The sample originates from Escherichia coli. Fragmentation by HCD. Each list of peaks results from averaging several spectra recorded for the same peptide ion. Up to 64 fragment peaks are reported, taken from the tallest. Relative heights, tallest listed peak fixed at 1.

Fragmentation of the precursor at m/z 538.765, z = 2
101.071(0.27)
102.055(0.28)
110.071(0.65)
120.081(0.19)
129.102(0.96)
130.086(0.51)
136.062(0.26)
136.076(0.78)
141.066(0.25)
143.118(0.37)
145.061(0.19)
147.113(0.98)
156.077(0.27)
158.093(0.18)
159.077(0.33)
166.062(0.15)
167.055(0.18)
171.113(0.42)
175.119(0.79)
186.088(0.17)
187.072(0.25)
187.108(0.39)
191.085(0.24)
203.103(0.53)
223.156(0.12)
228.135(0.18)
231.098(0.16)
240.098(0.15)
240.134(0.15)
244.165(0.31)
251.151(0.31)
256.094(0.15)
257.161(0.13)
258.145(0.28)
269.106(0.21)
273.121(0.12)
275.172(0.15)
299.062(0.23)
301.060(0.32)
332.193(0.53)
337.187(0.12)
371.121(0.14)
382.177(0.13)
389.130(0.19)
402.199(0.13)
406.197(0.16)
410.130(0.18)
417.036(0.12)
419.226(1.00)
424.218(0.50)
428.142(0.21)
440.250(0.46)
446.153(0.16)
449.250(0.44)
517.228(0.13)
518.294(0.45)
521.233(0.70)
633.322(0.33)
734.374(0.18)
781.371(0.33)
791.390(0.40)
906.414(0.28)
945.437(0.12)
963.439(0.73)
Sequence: LGN(deam)GTDVSGQK
Assignment confidence: firm, 99%
Mods: deamidation on N3 | Chemical formula: C43H73N13O19 | Theoretical neutral mass: 1075.5146 Da | Matched intensity: 41% | Organism: Escherichia coli | Order not shown by the fragments: none
Ion assignments: y4 = 419.226, y1 = 147.113, y1-H2O = 129.102, y10 = 963.439, y3 = 332.193, y1-NH3 = 130.086, y5 = 518.294, b2 = 171.113, y8 = 791.390, a2 = 143.118, y6 = 633.322, y9 = 906.414, a3 = 258.145, imm. Q = 101.071, internal-N(deam)GTD = 389.130, y7 = 734.374, y2 = 275.172, y2-H2O = 257.161, y4-NH3 = 402.199, internal-SGQ = 273.121, y10-H2O = 945.437